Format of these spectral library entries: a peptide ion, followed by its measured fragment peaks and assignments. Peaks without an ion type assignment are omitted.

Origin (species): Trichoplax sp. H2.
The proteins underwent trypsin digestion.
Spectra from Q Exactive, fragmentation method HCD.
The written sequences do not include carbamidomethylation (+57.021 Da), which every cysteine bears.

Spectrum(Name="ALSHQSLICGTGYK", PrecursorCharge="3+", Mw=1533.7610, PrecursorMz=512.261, peaks=[(84.045, 3, "Q-NH3 immonium"), (84.081, 10, "K-NH3 immonium"), (86.097, 100, "L/I immonium"), (101.071, 2, "Q immonium"), (110.072, 5, "H immonium"), (129.102, 12, "y1-H2O"), (130.086, 5, "y1-NH3"), (133.043, 9, "C(cam) immonium"), (136.076, 8, "Y immonium"), (147.113, 10, "y1"), (157.133, 15, "a2"), (173.128, 3, "int(LS-CO)"), (183.113, 4, "int(LS-H2O)"), (185.128, 3, "b2"), (197.104, 3, "int(SH-CO)"), (201.123, 6, "int(LS)"), (225.098, 7, "int(SH)"), (310.176, 3, "y2"), (343.151, 4, "y6(2+)"), (353.154, 5, "int(SHQ)"), (367.196, 8, "y3"), (409.220, 1, "b4"), (440.192, 2, "int(SHQS)"), (468.244, 2, "y4"), (525.267, 13, "y5"), (537.279, 3, "b5"), (606.298, 8, "b6-H2O"), (624.310, 11, "b6"), (667.285, 2, "y6-H2O"), (685.296, 23, "y6"), (709.396, 3, "a7"), (719.381, 7, "b7-H2O"), (720.373, 2, "b7-NH3"), (737.395, 9, "b7"), (798.377, 5, "y7")])
Reliability: confident

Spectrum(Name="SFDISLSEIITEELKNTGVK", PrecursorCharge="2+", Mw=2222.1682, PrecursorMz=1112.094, peaks=[(201.122, 18, "int(IS)"), (207.112, 24, "a2"), (217.081, 3, "int(SE)"), (235.106, 17, "b2"), (246.180, 5, "y2"), (263.101, 8, "int(FD)"), (298.137, 8, "int(DIS-H2O)"), (303.199, 12, "y3"), (316.148, 7, "int(DIS)"), (330.164, 3, "int(LSE)"), (350.133, 100, "b3"), (404.247, 9, "y4"), (435.221, 18, "a4"), (445.204, 6, "b4-H2O"), (463.217, 19, "b4"), (518.291, 23, "y5"), (532.236, 32, "b5-H2O"), (550.247, 18, "b5"), (645.322, 13, "b6-H2O"), (646.391, 16, "y6"), (663.333, 3, "b6"), (732.351, 6, "b7-H2O"), (750.360, 3, "b7"), (759.470, 16, "y7"), (780.921, 3, "y14(2+)"), (861.399, 11, "b8-H2O"), (870.486, 3, "y8-H2O"), (879.404, 9, "b8"), (880.976, 3, "y16(2+)"), (888.515, 13, "y8"), (937.518, 9, "y17(2+)"), (974.476, 6, "b9-H2O"), (992.488, 11, "b9"), (995.034, 6, "y18(2+)"), (1017.547, 15, "y9"), (1103.079, 6, "parent-H2O(2+)"), (1103.587, 13, "parent-NH3(2+)"), (1118.599, 47, "y10"), (1214.669, 3, "y11-NH3"), (1231.685, 50, "y11"), (1344.765, 29, "y12"), (1473.812, 21, "y13"), (1543.802, 5, "y14-NH3"), (1560.836, 46, "y14"), (1673.935, 12, "y15"), (1760.946, 16, "y16")])
Reliability: confident

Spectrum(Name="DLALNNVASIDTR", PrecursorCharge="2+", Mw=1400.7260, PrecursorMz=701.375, peaks=[(157.134, 16, "int(LA-CO)"), (175.119, 20, "y1"), (185.129, 15, "int(LA)"), (186.124, 20, "int(NV-CO)"), (189.087, 13, "int(DT-CO)"), (199.071, 15, "int(DT-H2O)"), (201.123, 86, "a2"), (214.118, 6, "int(NV)"), (217.082, 6, "int(DT)"), (228.134, 6, "int(LN)"), (229.118, 100, "b2"), (276.167, 88, "y2"), (300.156, 78, "b3"), (391.194, 11, "y3"), (591.310, 22, "y5"), (662.348, 55, "y6"), (761.412, 19, "y7"), (875.460, 22, "y8"), (989.502, 54, "y9")])
Reliability: probable